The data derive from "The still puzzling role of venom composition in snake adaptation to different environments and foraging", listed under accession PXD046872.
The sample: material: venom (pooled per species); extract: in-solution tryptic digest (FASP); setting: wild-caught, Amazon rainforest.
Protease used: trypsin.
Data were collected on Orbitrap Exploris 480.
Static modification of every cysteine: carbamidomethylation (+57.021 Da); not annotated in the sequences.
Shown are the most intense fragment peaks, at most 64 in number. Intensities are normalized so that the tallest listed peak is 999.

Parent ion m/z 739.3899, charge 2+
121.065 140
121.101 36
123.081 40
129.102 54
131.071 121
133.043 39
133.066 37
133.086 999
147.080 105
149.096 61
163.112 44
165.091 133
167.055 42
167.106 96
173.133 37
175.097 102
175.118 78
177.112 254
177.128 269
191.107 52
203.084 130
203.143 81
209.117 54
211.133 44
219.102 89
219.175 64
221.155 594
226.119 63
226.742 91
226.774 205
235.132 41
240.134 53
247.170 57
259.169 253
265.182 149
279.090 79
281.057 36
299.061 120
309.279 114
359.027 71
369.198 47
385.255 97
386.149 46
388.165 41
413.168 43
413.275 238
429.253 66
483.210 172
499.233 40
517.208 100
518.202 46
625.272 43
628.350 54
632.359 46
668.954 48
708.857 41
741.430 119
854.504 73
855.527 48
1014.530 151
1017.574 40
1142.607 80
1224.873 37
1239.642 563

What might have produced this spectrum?
HTPQCILNEPLR, probability 0.90

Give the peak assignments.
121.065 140 ?
121.101 36 ?
123.081 40 ?
129.102 54 ?
131.071 121 ?
133.043 39 immonium C(cam)
133.066 37 ?
133.086 999 ?
147.080 105 ?
149.096 61 ?
163.112 44 ?
165.091 133 ?
167.055 42 ?
167.106 96 ?
173.133 37 ?
175.097 102 ?
175.118 78 y1
177.112 254 ?
177.128 269 ?
191.107 52 ?
203.084 130 ?
203.143 81 ?
209.117 54 ?
211.133 44 ?
219.102 89 ?
219.175 64 ?
221.155 594 ?
226.119 63 ?
226.742 91 ?
226.774 205 ?
235.132 41 ?
240.134 53 ?
247.170 57 ?
259.169 253 ?
265.182 149 ?
279.090 79 ?
281.057 36 ?
299.061 120 ?
309.279 114 ?
359.027 71 ?
369.198 47 ?
385.255 97 y3
386.149 46 ?
388.165 41 ?
413.168 43 ?
413.275 238 ?
429.253 66 ?
483.210 172 ?
499.233 40 ?
517.208 100 ?
518.202 46 ?
625.272 43 ?
628.350 54 y5
632.359 46 ?
668.954 48 ?
708.857 41 ?
741.430 119 y6
854.504 73 y7
855.527 48 ?
1014.530 151 y8
1017.574 40 ?
1142.607 80 y9
1224.873 37 ?
1239.642 563 y10

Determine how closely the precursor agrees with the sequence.
The computed m/z is 739.3826; the error is therefore +9.8 ppm.